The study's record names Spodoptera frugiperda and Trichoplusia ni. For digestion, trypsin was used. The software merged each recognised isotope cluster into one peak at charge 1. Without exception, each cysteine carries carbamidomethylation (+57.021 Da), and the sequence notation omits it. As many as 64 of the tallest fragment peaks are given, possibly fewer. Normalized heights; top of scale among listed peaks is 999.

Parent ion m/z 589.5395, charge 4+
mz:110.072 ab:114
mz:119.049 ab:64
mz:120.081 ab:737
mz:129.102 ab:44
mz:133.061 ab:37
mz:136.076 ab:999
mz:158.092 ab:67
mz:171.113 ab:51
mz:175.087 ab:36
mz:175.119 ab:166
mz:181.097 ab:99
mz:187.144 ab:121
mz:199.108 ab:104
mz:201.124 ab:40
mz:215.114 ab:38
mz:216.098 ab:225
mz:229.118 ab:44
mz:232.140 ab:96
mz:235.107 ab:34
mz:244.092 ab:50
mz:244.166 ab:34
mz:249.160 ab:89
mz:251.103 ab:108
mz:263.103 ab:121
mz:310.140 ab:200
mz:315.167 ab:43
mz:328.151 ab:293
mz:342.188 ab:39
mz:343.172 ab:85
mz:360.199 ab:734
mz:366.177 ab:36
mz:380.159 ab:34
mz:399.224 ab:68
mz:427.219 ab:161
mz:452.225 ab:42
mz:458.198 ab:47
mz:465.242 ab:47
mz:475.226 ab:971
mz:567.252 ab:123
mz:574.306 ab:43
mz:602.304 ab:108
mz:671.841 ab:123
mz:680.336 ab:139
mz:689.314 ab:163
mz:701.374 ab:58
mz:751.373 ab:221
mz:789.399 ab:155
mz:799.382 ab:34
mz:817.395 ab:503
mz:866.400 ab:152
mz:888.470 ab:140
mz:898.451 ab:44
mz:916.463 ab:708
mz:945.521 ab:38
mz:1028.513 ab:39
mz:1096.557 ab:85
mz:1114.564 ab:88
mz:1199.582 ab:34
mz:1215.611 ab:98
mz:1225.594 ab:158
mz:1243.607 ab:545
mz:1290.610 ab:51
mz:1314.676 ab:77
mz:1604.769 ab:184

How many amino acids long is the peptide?
Peptide length = 20 residues.

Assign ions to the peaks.
110.072 (H immonium), 120.081 (F immonium), 136.076 (Y immonium), 158.092 (y1-NH3), 171.113 (internal-PT-CO), 175.119 (y1), 181.097 (internal-PT-H2O), 199.108 (internal-PT), 201.124 (internal-DI-CO), 215.114 (y2-NH3), 216.098 (b2), 229.118 (internal-DI), 232.140 (y2), 235.107 (internal-FD-CO), 244.092 (internal-DQ), 263.103 (internal-FD), 310.140 (internal-PTE-H2O), 315.167 (b3), 328.151 (internal-PTE), 342.188 (y3-H2O), 343.172 (y3-NH3), 360.199 (y3), 366.177 (internal-HDI), 427.219 (internal-VPTE), 452.225 (b4), 458.198 (y4-NH3), 465.242 (internal-VHDI), 475.226 (y4), 567.252 (b5), 671.841 (b12^2), 680.336 (b6), 689.314 (internal-PTEVFD), 751.373 (y6), 789.399 (a7), 799.382 (b7-H2O), 817.395 (b7), 866.400 (y7), 888.470 (a8), 898.451 (b8-H2O), 916.463 (b8), 1096.557 (b10-H2O), 1114.564 (b10), 1215.611 (a11), 1225.594 (b11-H2O), 1243.607 (b11), 1604.769 (b14)

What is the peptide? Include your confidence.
{"SQVHDIHVPTEVFDYIDQGR": "99%"}

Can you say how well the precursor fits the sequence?
Taking 589.5396 as the calculated m/z, the error equals -0.1 ppm.

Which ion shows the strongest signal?
mz=136.076; ion=Y immonium; description=the immonium ion of tyrosine

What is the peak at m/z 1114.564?
m/z 1114.564: b10, the first 10 residues (SQVHDIHVPT), charge 1+.

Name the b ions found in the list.
b2, b3, b4, b5, b6, b7, b8, b10, b11, b12 and b14.